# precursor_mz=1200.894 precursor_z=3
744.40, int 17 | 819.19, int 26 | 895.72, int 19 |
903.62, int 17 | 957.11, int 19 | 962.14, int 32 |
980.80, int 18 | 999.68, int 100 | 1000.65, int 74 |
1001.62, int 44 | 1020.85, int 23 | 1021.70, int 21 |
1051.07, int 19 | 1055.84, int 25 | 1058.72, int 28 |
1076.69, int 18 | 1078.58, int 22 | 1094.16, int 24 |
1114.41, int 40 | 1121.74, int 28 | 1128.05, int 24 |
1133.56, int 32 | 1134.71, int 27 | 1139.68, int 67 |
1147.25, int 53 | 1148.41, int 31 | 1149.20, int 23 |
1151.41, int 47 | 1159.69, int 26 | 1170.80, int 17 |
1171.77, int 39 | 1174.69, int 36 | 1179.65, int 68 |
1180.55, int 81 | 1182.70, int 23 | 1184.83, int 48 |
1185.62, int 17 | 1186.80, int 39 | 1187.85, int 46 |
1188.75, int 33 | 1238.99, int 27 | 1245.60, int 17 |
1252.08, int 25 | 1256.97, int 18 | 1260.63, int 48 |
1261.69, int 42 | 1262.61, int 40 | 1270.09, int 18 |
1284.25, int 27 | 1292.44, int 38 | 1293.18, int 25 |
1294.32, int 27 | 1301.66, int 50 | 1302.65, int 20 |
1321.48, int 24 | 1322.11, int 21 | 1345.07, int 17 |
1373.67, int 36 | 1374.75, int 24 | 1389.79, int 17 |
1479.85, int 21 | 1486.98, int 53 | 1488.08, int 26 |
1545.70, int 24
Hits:
#1 ADAQQNKFN[+0.9840]KDQQSAFYEILNM[+15.9949]PNLNEEQR [speculative]
#2 ADAQQN[+0.9840]KFNKDQQSAFYEILNM[+15.9949]PNLNEEQR [speculative]
#3 ADAQQNKFNKDQ[+0.9840]QSAFYEILNM[+15.9949]PNLNEEQR [speculative]
#4 ADAQQNKFNKDQQ[+0.9840]SAFYEILNM[+15.9949]PNLNEEQR [speculative]
The doubt is over which residue is modified.
Peak annotations (top candidate): y8+ = 999.68, y10+ = 1260.63, y11+ = 1373.67, y12+ = 1486.98, y19++ = 1170.80, y21++ = 1292.44, b8+ = 903.62, b12+ = 1389.79, b19++ = 1114.41, b22++ = 1301.66, y8+ 13C = 1000.65, y11+ 13C = 1374.75, y12+ 13C = 1488.08

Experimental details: Taxon: Homo sapiens. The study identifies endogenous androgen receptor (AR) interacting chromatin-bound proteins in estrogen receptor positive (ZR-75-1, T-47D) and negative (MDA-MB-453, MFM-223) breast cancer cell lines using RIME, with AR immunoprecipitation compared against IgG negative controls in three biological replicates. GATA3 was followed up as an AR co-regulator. Experimental condition: material: breast cancer cell line chromatin; extract: chromatin immunoprecipitation (RIME). Proteins were proteolysed with trypsin. Instrument: LTQ Orbitrap Velos (fragmentation by CID). Fragments were measured at unit resolution, so match them within 0.5 m/z.